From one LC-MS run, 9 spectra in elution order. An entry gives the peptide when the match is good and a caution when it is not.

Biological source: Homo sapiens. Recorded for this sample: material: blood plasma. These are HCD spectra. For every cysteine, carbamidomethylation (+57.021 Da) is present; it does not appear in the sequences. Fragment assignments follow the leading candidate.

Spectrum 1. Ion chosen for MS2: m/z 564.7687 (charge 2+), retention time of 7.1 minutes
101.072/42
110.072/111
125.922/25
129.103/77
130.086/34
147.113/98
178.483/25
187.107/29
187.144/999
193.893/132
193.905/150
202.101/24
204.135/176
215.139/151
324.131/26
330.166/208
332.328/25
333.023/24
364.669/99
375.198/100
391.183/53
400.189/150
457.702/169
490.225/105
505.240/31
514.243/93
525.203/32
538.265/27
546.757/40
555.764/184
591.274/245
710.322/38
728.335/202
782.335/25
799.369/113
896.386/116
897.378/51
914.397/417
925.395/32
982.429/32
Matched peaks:
Imm-H 110.072
y1-H2O+ 129.103
y1-NH3+ 130.086
y1+ 147.113
y2-NH3+ 187.107
a2+ 187.144
y2+ 204.135
b2+ 215.139
internal DAH 324.131
b3+ 330.166
y7++ 364.669
y4+ 375.198
y8-H2O++ 391.183
y8++ 400.189
y9++ 457.702
y5+ 490.225
y10-H2O++ 505.240
y10++ 514.243
b5+ 538.265
precursor-H2O++ 555.764
y6+ 591.274
y7-H2O+ 710.322
y7+ 728.335
y8-NH3+ 782.335
y8+ 799.369
y9-H2O+ 896.386
y9-NH3+ 897.378
y9+ 914.397
b9+ 925.395
b10+ 982.429
Match: TIDAHTN[Deamidated]GNGK
Match confidence: 0.85
Next best: TIDAHTNGN[Deamidated]GK (0.15)
The doubt is over which residue is modified.
Elemental formula: C45H73N15O19; Mass error: +1.9 ppm

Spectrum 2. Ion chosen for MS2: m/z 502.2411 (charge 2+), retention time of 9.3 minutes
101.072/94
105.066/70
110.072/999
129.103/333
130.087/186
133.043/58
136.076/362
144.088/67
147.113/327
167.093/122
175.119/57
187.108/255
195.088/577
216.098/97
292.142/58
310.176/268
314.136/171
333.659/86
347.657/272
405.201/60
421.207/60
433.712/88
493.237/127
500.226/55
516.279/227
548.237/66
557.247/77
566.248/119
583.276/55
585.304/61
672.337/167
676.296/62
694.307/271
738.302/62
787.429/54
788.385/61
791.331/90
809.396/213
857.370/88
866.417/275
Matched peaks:
Imm-Q 101.072
Imm-H 110.072
y1-H2O+ 129.103
y1-NH3+ 130.087
Imm-Y 136.076
y1+ 147.113
a2+ 167.093
b2+ 195.088
y2+ 310.176
b3-H2O+ 314.136
b6++ 347.657
y6++ 405.201
y3-NH3+ 421.207
y7++ 433.712
precursor-H2O++ 493.237
internal HSFQ 500.226
b5-H2O+ 548.237
b5+ 566.248
y4+ 585.304
y5+ 672.337
b6-H2O+ 676.296
b6+ 694.307
y6+ 809.396
b7+ 857.370
y7+ 866.417
Match: HGHSFQYK
Match confidence: 0.99
Next best: none
Elemental formula: C46H62N14O12; Mass error: +0.5 ppm

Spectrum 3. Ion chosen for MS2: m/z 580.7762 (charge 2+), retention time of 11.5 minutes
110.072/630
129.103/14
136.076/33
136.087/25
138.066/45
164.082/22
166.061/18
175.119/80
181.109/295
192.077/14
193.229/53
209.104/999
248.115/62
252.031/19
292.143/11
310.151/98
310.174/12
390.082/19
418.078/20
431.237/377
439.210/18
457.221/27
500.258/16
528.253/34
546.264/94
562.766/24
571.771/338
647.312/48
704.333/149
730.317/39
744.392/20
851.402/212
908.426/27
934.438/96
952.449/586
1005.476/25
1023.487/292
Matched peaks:
Imm-H 110.072
y1+ 175.119
a2+ 181.109
b2+ 209.104
b3-H2O+ 292.143
b3+ 310.151
y4+ 431.237
b4-H2O+ 439.210
b4+ 457.221
y5+ 546.264
precursor-H2O++ 571.771
y6+ 647.312
y7+ 704.333
b7+ 730.317
y8+ 851.402
y9-H2O+ 934.438
y9+ 952.449
y10-H2O+ 1005.476
y10+ 1023.487
Match: HATFGTN[Deamidated]GAQR
Match confidence: 0.99
Next best: none
Elemental formula: C48H73N17O17; Mass error: +0.7 ppm

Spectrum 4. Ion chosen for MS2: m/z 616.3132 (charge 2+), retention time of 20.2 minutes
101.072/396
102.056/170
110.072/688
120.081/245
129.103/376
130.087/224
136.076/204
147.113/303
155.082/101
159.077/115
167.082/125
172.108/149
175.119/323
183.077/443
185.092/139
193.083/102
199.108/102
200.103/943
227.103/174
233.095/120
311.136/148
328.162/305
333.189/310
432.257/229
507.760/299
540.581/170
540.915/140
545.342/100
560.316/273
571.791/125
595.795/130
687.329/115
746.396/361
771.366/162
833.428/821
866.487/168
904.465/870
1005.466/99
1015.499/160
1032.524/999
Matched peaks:
Imm-Q 101.072
internal AS 159.077
a2+ 172.108
y1+ 175.119
b2-NH3+ 183.077
b2+ 200.103
b3-NH3+ 311.136
b3+ 328.162
y3+ 333.189
y4+ 432.257
y9-H2O++ 507.760
y5+ 560.316
y10-H2O++ 571.791
y6+ 746.396
y7+ 833.428
y8+ 904.465
y9-NH3+ 1015.499
y9+ 1032.524
Match: AQQASWQVSAR
Match confidence: 0.99
Next best: none
Elemental formula: C52H82N18O17; Mass error: +1.1 ppm

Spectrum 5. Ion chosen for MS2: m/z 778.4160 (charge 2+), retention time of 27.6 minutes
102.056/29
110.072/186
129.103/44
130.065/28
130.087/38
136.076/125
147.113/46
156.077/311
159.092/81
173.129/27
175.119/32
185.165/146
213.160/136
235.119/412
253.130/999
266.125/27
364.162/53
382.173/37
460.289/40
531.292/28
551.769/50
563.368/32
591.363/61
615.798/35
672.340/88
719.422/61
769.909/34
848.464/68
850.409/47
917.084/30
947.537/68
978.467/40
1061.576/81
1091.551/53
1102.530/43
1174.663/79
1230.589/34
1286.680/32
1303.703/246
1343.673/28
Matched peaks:
Imm-E 102.056
Imm-H 110.072
y1+ 156.077
a2+ 185.165
b2+ 213.160
y2-H2O+ 235.119
y2+ 253.130
internal HQ 266.125
y3-H2O+ 364.162
y3+ 382.173
b10++ 531.292
y9++ 551.769
a6+ 563.368
b6+ 591.363
y11++ 615.798
y12++ 672.340
b7+ 719.422
precursor-NH3++ 769.909
b8+ 848.464
b9+ 947.537
b10+ 1061.576
y9+ 1102.530
b11+ 1174.663
y11+ 1230.589
b12-NH3+ 1286.680
b12+ 1303.703
y12+ 1343.673
Match: VILGAHQEVNLEPH
Match confidence: 0.99
Next best: none
Elemental formula: C69H110N20O21; Mass error: +1.3 ppm

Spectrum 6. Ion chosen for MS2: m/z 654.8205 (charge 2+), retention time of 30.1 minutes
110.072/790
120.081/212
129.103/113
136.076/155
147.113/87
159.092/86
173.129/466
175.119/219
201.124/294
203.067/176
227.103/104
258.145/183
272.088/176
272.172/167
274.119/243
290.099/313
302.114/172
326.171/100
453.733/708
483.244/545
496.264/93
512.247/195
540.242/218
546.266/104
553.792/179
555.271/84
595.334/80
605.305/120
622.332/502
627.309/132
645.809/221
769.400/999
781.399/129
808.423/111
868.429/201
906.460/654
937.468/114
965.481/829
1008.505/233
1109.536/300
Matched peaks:
Imm-H 110.072
Imm-F 120.081
internal SL-CO 173.129
y1+ 175.119
internal SL 201.124
b2+ 203.067
b3-H2O+ 272.088
b3+ 290.099
y7++ 453.733
a5+ 512.247
b5+ 540.242
y9++ 553.792
y5-NH3+ 605.305
y5+ 622.332
precursor-H2O++ 645.809
y6+ 769.400
y7+ 906.460
Match: SDSLHFSNVFR
Match confidence: 0.99
Next best: none
Elemental formula: C58H85N17O18; Mass error: +0.5 ppm

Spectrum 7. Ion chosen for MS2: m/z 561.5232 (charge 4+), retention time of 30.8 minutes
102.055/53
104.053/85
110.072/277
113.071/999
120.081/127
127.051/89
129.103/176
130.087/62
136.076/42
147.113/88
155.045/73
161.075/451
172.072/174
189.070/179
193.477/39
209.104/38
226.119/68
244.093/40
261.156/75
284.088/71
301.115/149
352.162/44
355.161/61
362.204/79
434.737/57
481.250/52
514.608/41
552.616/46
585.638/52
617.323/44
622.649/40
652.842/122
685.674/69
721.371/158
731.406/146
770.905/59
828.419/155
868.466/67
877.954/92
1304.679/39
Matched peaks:
Imm-E 102.055
Imm-M 104.053
Imm-H 110.072
Imm-F 120.081
y1-H2O+ 129.103
y1-NH3+ 130.087
y1+ 147.113
a2+ 161.075
internal GN 172.072
b2+ 189.070
internal HA 209.104
internal NE 244.093
y2+ 261.156
internal GNE 301.115
internal DVH 352.162
y3+ 362.204
y8++ 434.737
y13+++ 481.250
y15+++ 552.616
y16+++ 585.638
y11++ 617.323
y12++ 652.842
y19+++ 685.674
y13++ 721.371
y7+ 731.406
y14++ 770.905
y15++ 828.419
y8+ 868.466
y16++ 877.954
y12+ 1304.679
Match: GMGNEVDVHAAFFHGQALTNK
Match confidence: 0.99
Next best: none
Elemental formula: C98H147N29O30S; Mass error: +2.1 ppm

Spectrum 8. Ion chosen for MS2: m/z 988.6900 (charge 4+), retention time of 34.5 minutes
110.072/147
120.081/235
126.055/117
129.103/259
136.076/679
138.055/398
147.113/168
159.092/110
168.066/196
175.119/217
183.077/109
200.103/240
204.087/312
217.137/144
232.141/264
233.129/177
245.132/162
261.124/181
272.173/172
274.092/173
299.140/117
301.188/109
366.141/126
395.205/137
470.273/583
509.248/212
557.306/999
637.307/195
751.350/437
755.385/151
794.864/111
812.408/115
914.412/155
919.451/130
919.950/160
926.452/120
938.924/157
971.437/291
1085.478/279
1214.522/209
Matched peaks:
Imm-H 110.072
Imm-F 120.081
Imm-Y 136.076
Imm-W 159.092
y1+ 175.119
y2+ 232.141
internal PY-CO 233.129
internal PY 261.124
y3+ 395.205
y4+ 509.248
y5+ 637.307
y6+ 751.350
y7+ 914.412
y8+ 971.437
y9+ 1085.478
y10+ 1214.522
Match: HCTQ[Deamidated]DGWSPAVPCLRKCYFPYLENGYNQNYGR
Match confidence: 0.50
Next best: HCTQDGWSPAVPCLRKCYFPYLENGYNQNYGR with an M+1 precursor (0.35)
The extra dalton could be deamidation or an isotope peak.

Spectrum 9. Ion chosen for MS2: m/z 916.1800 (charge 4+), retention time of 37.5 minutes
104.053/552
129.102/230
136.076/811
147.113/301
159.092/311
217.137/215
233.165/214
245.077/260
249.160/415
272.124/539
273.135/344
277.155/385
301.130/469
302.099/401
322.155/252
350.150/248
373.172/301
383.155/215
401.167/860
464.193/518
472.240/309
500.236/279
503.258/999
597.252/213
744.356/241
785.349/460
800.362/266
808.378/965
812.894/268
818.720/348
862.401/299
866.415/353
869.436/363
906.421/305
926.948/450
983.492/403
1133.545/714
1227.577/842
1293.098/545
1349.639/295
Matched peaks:
Imm-M 104.053
a2+ 129.102
Imm-Y 136.076
y1+ 147.113
Imm-W 159.092
internal DE 245.077
internal YL-CO 249.160
b3+ 272.124
internal NW-CO 273.135
internal YL 277.155
internal NW 301.130
internal GDE 302.099
internal WY-CO 322.155
internal WY 350.150
a4+ 373.172
b4-H2O+ 383.155
b4+ 401.167
internal NWY 464.193
a5+ 472.240
b5+ 500.236
b6-NH3+ 597.252
b7+ 800.362
y13++ 812.894
y21+++ 818.720
y22+++ 862.401
y7+ 866.415
y14++ 869.436
y15++ 926.948
y16++ 983.492
y19++ 1133.545
y21++ 1227.577
y22++ 1293.098
y23++ 1349.639
Match: VGDEVNWYLMGMGNEIDLHTVHFHGHSFQYK with an M+1 precursor
Match confidence: 0.90
Next best: none
Elemental formula: C166H234N44O47S2